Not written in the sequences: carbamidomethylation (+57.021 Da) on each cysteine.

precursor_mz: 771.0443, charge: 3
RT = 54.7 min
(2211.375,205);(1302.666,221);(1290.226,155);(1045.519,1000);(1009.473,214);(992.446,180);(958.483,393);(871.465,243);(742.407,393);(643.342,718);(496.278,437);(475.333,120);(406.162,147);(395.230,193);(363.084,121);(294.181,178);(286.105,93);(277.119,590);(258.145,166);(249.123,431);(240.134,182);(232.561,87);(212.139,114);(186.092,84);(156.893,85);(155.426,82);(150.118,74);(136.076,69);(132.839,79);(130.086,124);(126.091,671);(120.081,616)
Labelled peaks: y2 (294.181); y3 (395.230); y4 (496.278); y5 (643.342); y6 (742.407); y7 (871.465); y8 (958.483); y9 (1045.519); y11 (1302.666); b2 (277.119); b3 (406.162); b8 (1009.473); y1-NH3 (130.086); b8-NH3 (992.446); a2 (249.123); int SK(+42.01)-H2O (240.134); int SK(+42.01) (258.145); Imm-F (120.081); Imm-K(ac)-NH3 (126.091)
Likeliest peptide: FEEFQNTLSK(+42.01)SSEVFTTFK (very strong)
Modifications: acetylation on K10 | Chemical formula: C106H155N23O35 | Theoretical neutral mass: 2310.1056 Da | Share of listed intensity explained: 84% | Species: Homo sapiens | Neutral mass: 2310.111 Da | Order taken from the database: F1-E2, F4-L8, S9-K10, F18-K19

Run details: Sample: Homo sapiens. Enzyme used for proteolysis: trypsin. Fragmentation by HCD.